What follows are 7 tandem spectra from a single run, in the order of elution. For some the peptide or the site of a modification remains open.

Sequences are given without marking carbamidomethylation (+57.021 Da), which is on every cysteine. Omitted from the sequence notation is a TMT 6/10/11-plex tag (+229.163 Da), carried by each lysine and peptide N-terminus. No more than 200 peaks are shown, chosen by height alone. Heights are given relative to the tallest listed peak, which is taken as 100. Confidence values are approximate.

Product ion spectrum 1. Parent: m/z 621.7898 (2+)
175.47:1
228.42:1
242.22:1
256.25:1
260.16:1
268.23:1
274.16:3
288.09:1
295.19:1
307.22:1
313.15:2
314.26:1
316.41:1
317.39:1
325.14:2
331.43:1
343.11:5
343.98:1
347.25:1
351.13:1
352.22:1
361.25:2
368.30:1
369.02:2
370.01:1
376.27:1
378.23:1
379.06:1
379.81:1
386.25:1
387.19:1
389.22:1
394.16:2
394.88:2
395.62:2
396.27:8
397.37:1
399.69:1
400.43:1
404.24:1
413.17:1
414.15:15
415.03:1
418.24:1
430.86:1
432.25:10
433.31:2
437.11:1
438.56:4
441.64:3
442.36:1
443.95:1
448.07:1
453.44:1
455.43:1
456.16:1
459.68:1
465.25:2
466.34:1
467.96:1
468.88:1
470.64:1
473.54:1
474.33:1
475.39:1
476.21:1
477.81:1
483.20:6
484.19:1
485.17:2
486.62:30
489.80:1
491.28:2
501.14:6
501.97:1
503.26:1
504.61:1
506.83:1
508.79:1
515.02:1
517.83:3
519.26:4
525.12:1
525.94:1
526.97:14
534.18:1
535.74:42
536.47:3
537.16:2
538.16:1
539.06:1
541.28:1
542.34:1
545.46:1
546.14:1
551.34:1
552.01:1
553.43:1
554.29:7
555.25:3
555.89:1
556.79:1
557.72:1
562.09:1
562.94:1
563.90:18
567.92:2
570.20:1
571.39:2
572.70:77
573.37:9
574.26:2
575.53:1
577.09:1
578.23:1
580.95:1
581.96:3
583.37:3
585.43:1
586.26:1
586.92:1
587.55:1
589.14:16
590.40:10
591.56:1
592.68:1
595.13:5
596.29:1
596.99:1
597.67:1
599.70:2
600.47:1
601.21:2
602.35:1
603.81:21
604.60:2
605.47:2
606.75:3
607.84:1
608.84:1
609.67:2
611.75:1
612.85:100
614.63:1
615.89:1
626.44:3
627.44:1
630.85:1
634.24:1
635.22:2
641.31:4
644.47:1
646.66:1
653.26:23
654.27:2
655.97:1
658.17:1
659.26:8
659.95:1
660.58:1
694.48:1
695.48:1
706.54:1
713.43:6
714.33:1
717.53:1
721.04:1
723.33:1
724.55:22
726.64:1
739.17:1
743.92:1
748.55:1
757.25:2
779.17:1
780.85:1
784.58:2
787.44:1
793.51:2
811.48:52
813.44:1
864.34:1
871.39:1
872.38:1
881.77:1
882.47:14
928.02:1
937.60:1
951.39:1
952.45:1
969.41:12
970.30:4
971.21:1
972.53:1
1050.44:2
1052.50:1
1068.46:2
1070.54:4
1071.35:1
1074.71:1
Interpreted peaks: [(361.25, "b1"), (414.15, "b2-H2O"), (415.03, "b2-H2O iso1"), (432.25, "b2"), (433.31, "b2 iso1"), (536.47, "y4"), (572.70, "parent-H3PO4++"), (612.85, "parent-H2O++"), (626.44, "y6-H3PO4"), (627.44, "y6-H3PO4 iso1"), (713.43, "y7-H3PO4"), (714.33, "y7-H3PO4 iso1"), (724.55, "y6"), (784.58, "y8-H3PO4"), (793.51, "y7-H2O"), (811.48, "y7"), (882.47, "y8"), (1050.44, "b8-H2O")]
Suggested sequence: MASSTS[+79.9663]PPR
Probability: 40%
Runners-up: MASST[+79.9663]SPPR 5%

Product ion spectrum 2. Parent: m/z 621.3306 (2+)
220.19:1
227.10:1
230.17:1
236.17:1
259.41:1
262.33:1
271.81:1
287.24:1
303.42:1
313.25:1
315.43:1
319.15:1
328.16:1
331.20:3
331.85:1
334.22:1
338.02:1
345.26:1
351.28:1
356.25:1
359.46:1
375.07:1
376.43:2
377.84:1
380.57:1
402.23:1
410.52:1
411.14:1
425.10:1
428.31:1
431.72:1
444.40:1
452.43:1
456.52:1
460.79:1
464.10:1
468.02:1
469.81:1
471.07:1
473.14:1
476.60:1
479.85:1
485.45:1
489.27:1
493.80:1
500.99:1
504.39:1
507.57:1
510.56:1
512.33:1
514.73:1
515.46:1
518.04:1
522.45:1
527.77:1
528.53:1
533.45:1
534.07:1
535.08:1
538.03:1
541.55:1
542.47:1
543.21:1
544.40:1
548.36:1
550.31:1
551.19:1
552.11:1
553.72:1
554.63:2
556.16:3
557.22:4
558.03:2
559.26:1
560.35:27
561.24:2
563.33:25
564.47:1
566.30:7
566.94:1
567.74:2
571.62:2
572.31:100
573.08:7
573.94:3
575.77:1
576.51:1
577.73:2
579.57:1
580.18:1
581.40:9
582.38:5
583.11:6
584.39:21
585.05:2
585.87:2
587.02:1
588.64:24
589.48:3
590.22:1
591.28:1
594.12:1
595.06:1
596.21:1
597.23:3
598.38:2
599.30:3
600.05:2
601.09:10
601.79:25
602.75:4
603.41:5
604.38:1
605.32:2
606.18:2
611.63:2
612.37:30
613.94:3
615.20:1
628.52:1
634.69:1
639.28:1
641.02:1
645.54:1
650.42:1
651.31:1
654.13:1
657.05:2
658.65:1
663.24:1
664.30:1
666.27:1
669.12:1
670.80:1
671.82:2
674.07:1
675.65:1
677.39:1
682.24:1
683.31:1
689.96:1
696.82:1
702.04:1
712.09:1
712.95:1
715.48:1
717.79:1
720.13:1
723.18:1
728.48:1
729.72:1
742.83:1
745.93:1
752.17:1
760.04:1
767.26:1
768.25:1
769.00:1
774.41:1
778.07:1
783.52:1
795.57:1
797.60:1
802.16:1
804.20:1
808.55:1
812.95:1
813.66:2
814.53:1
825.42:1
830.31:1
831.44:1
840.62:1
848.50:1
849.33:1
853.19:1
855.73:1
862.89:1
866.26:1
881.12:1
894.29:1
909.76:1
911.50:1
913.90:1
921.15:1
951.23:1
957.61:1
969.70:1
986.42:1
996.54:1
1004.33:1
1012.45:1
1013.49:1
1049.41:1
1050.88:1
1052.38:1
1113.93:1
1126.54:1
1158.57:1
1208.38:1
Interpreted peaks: no assignments
Suggested sequence: unidentified

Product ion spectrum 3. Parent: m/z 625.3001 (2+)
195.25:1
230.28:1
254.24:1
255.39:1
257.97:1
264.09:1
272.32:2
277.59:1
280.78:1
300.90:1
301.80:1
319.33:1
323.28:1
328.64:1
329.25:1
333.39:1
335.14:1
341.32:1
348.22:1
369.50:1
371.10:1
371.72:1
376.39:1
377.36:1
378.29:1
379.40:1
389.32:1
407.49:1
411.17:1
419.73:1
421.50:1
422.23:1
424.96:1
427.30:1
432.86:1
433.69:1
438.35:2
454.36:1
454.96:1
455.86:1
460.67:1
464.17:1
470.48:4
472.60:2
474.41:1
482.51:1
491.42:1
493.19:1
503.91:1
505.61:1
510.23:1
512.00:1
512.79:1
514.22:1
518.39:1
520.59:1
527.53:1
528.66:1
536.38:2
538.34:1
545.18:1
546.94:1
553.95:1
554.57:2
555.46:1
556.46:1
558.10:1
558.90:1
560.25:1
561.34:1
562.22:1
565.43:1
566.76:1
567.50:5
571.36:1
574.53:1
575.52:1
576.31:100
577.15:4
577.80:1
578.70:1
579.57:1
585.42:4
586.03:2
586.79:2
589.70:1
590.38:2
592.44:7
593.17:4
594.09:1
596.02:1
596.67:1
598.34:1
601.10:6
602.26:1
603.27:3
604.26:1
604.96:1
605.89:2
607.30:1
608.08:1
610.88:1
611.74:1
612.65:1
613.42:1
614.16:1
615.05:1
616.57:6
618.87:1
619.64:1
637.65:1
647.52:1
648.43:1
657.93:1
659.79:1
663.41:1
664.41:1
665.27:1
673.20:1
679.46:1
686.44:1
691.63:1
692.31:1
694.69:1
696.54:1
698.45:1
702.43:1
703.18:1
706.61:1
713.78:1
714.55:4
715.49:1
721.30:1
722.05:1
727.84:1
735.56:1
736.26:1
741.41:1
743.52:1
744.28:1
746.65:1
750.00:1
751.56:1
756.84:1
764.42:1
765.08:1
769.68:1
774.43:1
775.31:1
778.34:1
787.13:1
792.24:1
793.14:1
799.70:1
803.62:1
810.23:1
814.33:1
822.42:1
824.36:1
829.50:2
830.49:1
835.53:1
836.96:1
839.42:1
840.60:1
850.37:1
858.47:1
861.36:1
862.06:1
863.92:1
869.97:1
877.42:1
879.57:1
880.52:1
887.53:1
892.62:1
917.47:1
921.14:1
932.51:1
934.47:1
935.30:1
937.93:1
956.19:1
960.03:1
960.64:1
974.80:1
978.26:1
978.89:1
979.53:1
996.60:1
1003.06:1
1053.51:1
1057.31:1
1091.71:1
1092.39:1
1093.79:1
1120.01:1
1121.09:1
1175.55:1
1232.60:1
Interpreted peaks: no assignments
Suggested sequence: unidentified

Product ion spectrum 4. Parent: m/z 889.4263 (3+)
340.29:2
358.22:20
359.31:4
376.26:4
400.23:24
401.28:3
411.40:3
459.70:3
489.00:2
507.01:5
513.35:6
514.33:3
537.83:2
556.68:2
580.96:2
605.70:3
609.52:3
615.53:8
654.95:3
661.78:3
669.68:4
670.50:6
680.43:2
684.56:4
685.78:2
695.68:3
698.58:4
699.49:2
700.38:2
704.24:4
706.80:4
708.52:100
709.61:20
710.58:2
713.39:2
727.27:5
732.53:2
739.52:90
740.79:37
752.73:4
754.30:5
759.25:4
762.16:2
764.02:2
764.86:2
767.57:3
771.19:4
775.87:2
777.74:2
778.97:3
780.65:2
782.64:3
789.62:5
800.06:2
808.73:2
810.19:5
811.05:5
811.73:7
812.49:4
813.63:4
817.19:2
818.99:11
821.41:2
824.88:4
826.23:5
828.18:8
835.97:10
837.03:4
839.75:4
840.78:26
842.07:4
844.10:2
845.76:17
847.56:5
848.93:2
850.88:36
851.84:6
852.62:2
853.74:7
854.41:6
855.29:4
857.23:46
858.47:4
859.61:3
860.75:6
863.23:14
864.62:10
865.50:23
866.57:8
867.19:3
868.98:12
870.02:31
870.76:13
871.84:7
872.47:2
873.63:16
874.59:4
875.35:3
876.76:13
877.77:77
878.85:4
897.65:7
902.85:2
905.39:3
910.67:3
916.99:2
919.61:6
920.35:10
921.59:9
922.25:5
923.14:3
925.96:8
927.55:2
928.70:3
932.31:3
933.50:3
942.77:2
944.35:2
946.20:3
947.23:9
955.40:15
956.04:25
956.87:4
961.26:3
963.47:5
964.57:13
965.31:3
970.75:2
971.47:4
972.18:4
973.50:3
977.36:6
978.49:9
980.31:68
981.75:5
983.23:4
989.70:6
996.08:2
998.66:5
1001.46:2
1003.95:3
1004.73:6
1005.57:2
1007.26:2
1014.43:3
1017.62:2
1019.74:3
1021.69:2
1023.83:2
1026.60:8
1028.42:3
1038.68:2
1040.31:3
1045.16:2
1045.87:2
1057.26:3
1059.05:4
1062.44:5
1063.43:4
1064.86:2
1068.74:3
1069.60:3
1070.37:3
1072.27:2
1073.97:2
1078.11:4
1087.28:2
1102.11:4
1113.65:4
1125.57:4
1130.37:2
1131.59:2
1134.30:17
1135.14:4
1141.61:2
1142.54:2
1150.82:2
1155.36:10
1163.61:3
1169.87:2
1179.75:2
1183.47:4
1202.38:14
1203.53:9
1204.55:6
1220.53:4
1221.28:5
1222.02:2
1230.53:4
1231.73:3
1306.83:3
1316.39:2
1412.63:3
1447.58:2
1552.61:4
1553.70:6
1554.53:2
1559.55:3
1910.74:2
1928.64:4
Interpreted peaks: no assignments
Suggested sequence: no confident match

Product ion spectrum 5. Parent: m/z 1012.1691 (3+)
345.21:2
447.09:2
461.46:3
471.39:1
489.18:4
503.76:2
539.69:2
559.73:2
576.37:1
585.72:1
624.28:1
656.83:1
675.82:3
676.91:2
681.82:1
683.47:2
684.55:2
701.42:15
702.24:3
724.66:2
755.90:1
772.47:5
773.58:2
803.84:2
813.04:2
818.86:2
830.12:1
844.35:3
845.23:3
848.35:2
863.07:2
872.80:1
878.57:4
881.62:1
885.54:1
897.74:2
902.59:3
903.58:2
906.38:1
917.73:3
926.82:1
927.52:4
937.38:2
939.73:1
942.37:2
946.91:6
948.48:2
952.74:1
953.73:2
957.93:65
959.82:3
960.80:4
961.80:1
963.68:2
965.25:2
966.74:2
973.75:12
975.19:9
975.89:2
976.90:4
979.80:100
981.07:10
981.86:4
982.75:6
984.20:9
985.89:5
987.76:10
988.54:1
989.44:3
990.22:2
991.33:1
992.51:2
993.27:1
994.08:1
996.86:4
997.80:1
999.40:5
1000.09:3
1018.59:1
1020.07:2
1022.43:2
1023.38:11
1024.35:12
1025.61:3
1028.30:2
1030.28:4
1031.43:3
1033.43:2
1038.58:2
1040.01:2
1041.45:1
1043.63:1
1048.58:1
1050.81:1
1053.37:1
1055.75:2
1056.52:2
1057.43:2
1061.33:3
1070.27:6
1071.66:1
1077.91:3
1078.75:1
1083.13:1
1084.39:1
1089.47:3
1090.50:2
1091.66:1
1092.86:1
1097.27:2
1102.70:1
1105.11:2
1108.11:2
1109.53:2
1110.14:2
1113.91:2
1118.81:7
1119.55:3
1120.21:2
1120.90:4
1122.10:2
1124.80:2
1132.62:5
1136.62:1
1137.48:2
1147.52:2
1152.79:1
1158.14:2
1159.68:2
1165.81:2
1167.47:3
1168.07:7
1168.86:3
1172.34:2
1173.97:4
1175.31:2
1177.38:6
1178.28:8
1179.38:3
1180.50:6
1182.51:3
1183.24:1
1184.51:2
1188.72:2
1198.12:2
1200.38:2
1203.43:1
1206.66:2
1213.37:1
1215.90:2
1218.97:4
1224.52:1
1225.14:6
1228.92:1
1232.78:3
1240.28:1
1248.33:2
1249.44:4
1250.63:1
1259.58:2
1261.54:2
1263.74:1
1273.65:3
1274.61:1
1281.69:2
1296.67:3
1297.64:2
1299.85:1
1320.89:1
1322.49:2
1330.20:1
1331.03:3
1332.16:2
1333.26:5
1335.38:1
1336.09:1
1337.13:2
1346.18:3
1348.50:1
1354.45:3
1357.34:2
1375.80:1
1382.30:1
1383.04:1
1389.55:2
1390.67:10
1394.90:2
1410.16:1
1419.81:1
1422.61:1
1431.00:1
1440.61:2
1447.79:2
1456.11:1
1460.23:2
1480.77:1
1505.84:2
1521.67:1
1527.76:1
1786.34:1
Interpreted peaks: no assignments
Suggested sequence: not identified

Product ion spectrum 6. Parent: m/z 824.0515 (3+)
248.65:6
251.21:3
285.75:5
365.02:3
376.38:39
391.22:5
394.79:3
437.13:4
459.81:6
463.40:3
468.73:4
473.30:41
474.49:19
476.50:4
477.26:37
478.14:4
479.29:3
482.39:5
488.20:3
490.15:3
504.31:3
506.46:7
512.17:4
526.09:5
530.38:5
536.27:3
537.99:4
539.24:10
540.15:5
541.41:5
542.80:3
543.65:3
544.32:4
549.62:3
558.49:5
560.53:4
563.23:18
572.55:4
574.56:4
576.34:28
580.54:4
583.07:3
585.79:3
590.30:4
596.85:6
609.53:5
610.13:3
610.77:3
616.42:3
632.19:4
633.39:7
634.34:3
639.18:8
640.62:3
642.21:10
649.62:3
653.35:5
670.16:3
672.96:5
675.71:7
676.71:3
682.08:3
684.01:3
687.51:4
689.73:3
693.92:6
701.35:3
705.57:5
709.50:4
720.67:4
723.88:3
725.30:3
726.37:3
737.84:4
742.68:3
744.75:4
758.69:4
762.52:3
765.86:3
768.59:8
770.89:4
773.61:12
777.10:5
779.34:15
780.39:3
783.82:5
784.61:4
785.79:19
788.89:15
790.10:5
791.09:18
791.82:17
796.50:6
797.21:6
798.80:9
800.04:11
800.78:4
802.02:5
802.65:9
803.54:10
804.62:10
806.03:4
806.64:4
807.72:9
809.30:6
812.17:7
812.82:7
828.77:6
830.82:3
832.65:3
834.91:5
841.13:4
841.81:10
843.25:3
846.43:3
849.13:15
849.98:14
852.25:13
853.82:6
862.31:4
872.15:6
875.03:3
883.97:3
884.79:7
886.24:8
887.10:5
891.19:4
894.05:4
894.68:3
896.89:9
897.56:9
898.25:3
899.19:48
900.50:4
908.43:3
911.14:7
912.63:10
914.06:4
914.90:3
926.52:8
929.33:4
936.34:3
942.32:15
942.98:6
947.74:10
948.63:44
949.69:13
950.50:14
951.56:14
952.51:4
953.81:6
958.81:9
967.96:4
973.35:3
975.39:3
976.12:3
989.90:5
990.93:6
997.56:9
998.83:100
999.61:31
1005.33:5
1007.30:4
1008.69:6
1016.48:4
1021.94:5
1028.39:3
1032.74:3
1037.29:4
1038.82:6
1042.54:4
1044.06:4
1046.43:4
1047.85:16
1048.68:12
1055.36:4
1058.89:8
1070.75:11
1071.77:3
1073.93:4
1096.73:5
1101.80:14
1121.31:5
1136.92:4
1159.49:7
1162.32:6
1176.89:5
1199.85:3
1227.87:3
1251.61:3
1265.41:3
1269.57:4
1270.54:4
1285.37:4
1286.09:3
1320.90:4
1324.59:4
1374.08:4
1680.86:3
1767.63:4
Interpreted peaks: no assignments
Suggested sequence: no reliable match

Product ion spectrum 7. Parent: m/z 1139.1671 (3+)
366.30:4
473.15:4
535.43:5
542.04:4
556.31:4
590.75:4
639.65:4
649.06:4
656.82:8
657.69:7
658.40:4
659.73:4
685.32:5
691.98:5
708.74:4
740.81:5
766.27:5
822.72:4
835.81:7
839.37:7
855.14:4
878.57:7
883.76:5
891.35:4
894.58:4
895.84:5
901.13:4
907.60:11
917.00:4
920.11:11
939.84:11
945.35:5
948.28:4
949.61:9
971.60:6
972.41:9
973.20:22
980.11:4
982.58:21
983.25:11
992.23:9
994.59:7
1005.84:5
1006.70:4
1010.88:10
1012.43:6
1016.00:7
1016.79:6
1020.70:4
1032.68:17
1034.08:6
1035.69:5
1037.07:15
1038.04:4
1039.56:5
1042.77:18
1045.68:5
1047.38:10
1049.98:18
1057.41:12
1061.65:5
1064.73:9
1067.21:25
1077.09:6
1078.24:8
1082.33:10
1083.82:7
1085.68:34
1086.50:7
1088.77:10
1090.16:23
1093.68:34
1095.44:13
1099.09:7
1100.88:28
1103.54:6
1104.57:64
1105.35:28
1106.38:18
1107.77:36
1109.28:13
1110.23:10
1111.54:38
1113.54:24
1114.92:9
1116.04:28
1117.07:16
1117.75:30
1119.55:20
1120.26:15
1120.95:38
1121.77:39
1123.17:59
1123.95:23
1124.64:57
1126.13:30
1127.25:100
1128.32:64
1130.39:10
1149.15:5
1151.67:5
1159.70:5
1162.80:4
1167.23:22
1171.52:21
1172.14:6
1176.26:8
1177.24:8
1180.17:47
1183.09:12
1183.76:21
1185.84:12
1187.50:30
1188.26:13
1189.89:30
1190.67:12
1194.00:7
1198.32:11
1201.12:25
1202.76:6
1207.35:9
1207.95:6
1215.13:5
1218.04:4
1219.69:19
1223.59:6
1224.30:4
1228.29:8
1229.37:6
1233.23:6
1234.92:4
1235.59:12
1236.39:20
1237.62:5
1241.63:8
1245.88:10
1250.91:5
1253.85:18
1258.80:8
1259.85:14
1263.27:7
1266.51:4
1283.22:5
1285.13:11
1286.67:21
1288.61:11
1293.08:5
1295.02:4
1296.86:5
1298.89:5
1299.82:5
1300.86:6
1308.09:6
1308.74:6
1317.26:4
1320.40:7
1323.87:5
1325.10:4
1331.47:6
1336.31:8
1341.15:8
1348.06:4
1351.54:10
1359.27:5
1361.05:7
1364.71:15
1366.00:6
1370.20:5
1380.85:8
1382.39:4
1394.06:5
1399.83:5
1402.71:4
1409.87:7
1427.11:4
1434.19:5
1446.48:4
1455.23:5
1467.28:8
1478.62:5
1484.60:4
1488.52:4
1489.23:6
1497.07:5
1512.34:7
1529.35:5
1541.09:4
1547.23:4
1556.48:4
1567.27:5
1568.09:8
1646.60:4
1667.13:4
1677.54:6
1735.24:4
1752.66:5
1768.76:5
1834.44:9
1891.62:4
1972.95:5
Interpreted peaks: no assignments
Suggested sequence: unidentified

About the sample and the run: Organism of origin: Mus musculus. Experimental condition: material: striatum; treatment: L-DOPA; extract: phosphopeptide enrichment (Fe-NTA). Proteolytic enzyme: trypsin. Acquisition details: instrument Orbitrap Fusion, fragmentation CID. Fragment m/z values are accurate only to about 0.5.